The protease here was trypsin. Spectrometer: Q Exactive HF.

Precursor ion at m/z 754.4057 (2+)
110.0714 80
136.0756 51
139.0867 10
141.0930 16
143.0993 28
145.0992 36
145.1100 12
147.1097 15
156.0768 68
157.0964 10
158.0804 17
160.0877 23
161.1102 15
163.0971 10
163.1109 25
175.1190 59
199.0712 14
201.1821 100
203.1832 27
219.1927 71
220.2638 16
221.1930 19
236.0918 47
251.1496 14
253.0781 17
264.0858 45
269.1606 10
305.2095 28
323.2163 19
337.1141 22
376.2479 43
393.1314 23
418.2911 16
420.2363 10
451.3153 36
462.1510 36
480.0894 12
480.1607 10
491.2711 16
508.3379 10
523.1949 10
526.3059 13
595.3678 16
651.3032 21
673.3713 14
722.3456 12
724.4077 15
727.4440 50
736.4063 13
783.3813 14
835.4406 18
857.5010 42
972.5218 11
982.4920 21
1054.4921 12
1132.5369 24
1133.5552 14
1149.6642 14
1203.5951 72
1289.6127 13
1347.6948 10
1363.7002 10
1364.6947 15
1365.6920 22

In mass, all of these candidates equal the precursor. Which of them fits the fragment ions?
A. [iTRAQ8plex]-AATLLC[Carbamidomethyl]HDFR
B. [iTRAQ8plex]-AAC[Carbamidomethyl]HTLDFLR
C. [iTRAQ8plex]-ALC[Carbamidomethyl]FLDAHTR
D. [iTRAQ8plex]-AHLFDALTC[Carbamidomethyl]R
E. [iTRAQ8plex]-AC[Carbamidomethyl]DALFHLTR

E
Matched ions (b and y): 3 for A, 3 for B, 3 for C, 3 for D and 11 for E.

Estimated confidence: 0.99
Annotation: 175.1190 (y1), 526.3059 (y4), 673.3713 (y5), 857.5010 (y7), 972.5218 (y8), 1132.5369 (y9), 376.2479 (b1), 651.3032 (b3), 722.3456 (b4), 835.4406 (b5), 982.4920 (b6), 110.0714 (imm(H)), 305.2095 (tag ion)